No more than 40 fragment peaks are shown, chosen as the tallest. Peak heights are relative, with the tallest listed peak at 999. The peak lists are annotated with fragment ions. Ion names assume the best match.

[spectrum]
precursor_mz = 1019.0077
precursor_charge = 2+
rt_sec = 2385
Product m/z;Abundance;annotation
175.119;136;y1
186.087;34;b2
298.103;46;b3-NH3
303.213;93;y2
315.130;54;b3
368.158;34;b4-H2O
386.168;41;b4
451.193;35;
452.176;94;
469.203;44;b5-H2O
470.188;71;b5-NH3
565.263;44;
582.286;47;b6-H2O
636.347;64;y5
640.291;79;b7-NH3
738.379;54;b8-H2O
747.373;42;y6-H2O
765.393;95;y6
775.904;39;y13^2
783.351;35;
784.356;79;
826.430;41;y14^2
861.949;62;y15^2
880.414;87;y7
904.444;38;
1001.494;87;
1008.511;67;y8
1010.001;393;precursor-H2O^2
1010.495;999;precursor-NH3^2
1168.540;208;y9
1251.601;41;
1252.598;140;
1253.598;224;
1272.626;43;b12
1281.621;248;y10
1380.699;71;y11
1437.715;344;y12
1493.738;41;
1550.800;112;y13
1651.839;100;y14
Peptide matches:
  QGEATLGVIC[Carbamidomethyl]KDEFGEKR [firm]
Mods: carbamidomethylation on C10 | Formula: C86H141N25O30S | Share of listed intensity explained: 81% | Cleavages seen: 14 of 17 | Neutral mass: 2036.001 Da | Residues the ladder does not order: Q1-G2, F14-E16

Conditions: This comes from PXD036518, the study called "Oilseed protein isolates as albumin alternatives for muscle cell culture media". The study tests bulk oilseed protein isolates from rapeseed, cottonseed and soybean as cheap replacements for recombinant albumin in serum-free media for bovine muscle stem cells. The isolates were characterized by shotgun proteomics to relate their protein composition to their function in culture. Recorded for this sample: organism: Brassica napus; material: rapeseed protein isolate; extract: alkaline extraction, acid precipitation, soluble at pH 7.2, ultrafiltration 3 kDa. Digestion protease: trypsin. MS2 spectra: HCD, acquired on Orbitrap Exploris 480.